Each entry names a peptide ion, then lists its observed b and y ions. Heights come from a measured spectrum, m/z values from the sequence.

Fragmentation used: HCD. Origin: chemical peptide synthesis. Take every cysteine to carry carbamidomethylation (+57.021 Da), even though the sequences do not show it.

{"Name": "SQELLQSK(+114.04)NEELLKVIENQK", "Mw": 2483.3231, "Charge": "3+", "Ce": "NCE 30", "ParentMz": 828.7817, "peakList": {"147.113": [9, "y_1"],"216.098": [95, "b_2"],"275.171": [7, "y_2"],"345.140": [100, "b_3"],"389.214": [22, "y_3"],"429.756": [6, "y_7++"],"458.225": [51, "b_4"],"486.298": [2, "y_8++"],"518.257": [26, "y_4"],"542.840": [3, "y_9++"],"571.309": [18, "b_5"],"607.361": [6, "y_10++"],"631.341": [33, "y_5"],"671.882": [3, "y_11++"],"699.367": [5, "b_6"],"700.836": [2, "b_11++"],"728.904": [14, "y_12++"],"730.409": [38, "y_6"],"786.399": [3, "b_7"],"849.973": [22, "y_13++"],"858.504": [33, "y_7"],"893.489": [79, "y_14++"],"927.502": [3, "b_15++"],"957.518": [56, "y_15++"],"971.588": [17, "y_8"],"1014.060": [81, "y_16++"],"1070.602": [41, "y_17++"],"1084.672": [9, "y_9"],"1135.124": [38, "y_18++"],"1169.616": [5, "b_19++"],"1213.715": [6, "y_10"],"1342.758": [3, "y_11"],"1456.801": [7, "y_12"]}}

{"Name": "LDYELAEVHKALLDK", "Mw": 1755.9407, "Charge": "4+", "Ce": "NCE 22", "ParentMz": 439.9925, "peakList": {"147.113": [7, "y_1"],"229.118": [33, "b_2"],"262.140": [5, "y_2"],"308.527": [5, "y_8+++"],"344.224": [3, "y_6++"],"351.541": [3, "y_9+++"],"375.224": [22, "y_3"],"392.182": [10, "b_3"],"412.753": [19, "y_7++"],"412.915": [8, "y_11+++"],"455.929": [1, "y_12+++"],"462.287": [28, "y_8++"],"488.308": [3, "y_4"],"499.277": [1, "b_13+++"],"510.284": [73, "y_13+++"],"521.224": [36, "b_4"],"526.809": [56, "y_9++"],"537.619": [2, "b_14+++"],"548.626": [31, "y_14+++"],"559.345": [6, "y_5"],"562.327": [100, "y_10++"],"618.869": [85, "y_11++"],"634.308": [13, "b_5"],"683.390": [59, "y_12++"],"687.440": [5, "y_6"],"691.869": [2, "b_12++"],"705.345": [2, "b_6"],"824.499": [3, "y_7"]}}

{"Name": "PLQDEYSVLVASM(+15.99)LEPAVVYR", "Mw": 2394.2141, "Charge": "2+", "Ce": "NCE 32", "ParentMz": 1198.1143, "peakList": {"175.119": [20, "y_1"],"211.144": [29, "b_2"],"338.182": [10, "y_2"],"339.203": [53, "b_3"],"437.251": [22, "y_3"],"454.230": [60, "b_4"],"583.272": [44, "b_5"],"704.409": [100, "y_6"],"746.336": [42, "b_6"],"833.368": [10, "b_7"],"833.452": [10, "y_7"],"932.436": [12, "b_8"],"946.536": [22, "y_8"],"1045.520": [24, "b_9"],"1093.571": [11, "y_9"],"1144.589": [14, "b_10"],"1180.603": [40, "y_10"],"1251.640": [86, "y_11"],"1350.709": [48, "y_12"],"1463.793": [47, "y_13"],"1562.861": [14, "y_14"],"1649.893": [22, "y_15"],"1812.956": [13, "y_16"]}}

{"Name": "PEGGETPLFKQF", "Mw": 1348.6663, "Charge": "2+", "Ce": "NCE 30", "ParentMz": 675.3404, "peakList": {"166.086": [45, "y_1"],"227.103": [100, "b_2"],"284.124": [27, "b_3"],"294.145": [55, "y_2"],"341.146": [15, "b_4"],"422.240": [61, "y_3"],"470.188": [39, "b_5"],"569.308": [33, "y_4"],"571.236": [42, "b_6"],"592.801": [48, "b_11++"],"779.445": [70, "y_6"],"781.373": [39, "b_8"],"880.493": [21, "y_7"],"928.441": [45, "b_9"],"1056.536": [36, "b_10"],"1066.557": [12, "y_9"],"1123.578": [55, "y_10"],"1252.621": [24, "y_11"]}}

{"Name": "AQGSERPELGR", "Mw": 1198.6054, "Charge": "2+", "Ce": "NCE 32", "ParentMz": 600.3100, "peakList": {"175.119": [72, "y_1"],"200.103": [59, "b_2"],"232.140": [9, "y_2"],"257.124": [10, "b_3"],"345.224": [84, "y_3"],"364.214": [79, "y_6++"],"428.735": [4, "y_7++"],"472.251": [5, "y_8++"],"473.199": [4, "b_5"],"500.762": [19, "y_9++"],"564.791": [12, "y_10++"],"571.320": [100, "y_5"],"629.300": [43, "b_6"],"726.353": [3, "b_7"],"727.421": [7, "y_6"],"855.396": [62, "b_8"],"968.480": [8, "b_9"],"1000.517": [6, "y_9"],"1025.501": [33, "b_10"]}}

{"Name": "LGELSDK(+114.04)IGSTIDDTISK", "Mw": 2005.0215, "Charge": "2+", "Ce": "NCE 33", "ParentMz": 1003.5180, "peakList": {"147.113": [11, "y_1"],"171.113": [12, "b_2"],"234.145": [24, "y_2"],"300.155": [46, "b_3"],"347.229": [8, "y_3"],"413.239": [9, "b_4"],"448.277": [16, "y_4"],"500.271": [8, "b_5"],"563.304": [17, "y_5"],"615.298": [12, "b_6"],"678.330": [17, "y_6"],"791.415": [14, "y_7"],"797.402": [4, "y_14++"],"857.436": [23, "b_7"],"892.462": [12, "y_8"],"970.520": [17, "b_8"],"979.494": [16, "y_9"],"1027.542": [6, "b_9"],"1036.516": [100, "y_10"],"1149.600": [49, "y_11"],"1391.738": [11, "y_12"],"1506.765": [12, "y_13"],"1593.797": [11, "y_14"]}}

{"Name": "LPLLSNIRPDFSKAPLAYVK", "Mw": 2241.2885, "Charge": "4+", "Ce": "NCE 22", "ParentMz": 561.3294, "peakList": {"211.144": [17, "b_2"],"345.713": [17, "y_6++"],"602.668": [17, "y_16+++"],"640.363": [33, "y_17+++"],"678.058": [100, "y_18+++"],"690.419": [17, "y_6"],"710.409": [83, "y_19+++"]}}

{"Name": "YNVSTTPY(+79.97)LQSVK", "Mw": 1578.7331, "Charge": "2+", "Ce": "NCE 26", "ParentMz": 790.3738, "peakList": {"147.113": [6, "y_1"],"278.114": [100, "b_2"],"333.213": [4, "y_3"],"377.182": [31, "b_3"],"457.723": [7, "y_7++"],"461.272": [3, "y_4"],"464.214": [9, "b_4"],"508.247": [3, "y_8++"],"558.770": [1, "y_9++"],"565.262": [3, "b_5"],"574.356": [2, "y_5"],"602.286": [3, "y_10++"],"651.821": [7, "y_11++"],"666.309": [4, "b_6"],"763.362": [6, "b_7"],"817.386": [3, "y_6"],"914.438": [96, "y_7"],"1015.486": [54, "y_8"],"1116.534": [34, "y_9"],"1203.566": [81, "y_10"],"1302.634": [17, "y_11"],"1416.677": [1, "y_12"]}}

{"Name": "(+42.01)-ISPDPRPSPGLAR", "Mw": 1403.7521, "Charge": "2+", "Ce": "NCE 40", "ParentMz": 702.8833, "peakList": {"175.119": [19, "y_1"],"246.156": [1, "y_2"],"349.203": [1, "y_7++"],"427.254": [3, "y_8++"],"475.780": [100, "y_9++"],"513.314": [6, "y_5"],"600.346": [2, "y_6"],"697.399": [33, "y_7"]}}

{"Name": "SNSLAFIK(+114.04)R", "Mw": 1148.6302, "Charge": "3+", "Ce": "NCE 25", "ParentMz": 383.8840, "peakList": {"175.119": [20, "y_1"],"202.082": [51, "b_2"],"209.132": [2, "y_2++"],"265.674": [13, "y_3++"],"289.114": [14, "b_3"],"339.208": [25, "y_4++"],"374.727": [26, "y_5++"],"402.198": [5, "b_4"],"417.257": [100, "y_2"],"431.269": [4, "y_6++"],"473.235": [11, "b_5"],"474.785": [7, "y_7++"],"530.341": [98, "y_3"],"620.304": [2, "b_6"],"677.409": [72, "y_4"],"748.446": [89, "y_5"],"861.531": [4, "y_6"]}}